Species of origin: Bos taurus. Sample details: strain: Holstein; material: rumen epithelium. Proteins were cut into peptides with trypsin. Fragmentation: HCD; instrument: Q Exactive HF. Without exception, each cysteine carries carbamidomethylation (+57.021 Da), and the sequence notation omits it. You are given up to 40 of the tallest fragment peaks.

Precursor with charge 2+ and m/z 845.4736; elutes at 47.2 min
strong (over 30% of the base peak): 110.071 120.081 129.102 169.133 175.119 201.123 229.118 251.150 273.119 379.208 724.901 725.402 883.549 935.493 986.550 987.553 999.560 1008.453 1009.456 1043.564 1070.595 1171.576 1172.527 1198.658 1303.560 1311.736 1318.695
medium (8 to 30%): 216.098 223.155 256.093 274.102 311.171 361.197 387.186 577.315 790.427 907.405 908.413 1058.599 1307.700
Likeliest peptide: LQHLQAPLSWELVR
ID confidence: fairly high
Modified residues: none | Elemental formula: C78H124N22O20 | Intensity explained: 35% | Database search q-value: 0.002 | Observed mass: 1688.933 Da | Order not shown by the fragments: L1-Q2, P7-V13
Identified fragments: y1 (175.12), y8 (999.56), y9 (1070.60), y10 (1198.66), y11 (1311.74), y12^2+ (724.90), b3 (379.21), b3-H2O (361.20), H immonium (110.07), y12^2+ 13C (725.40)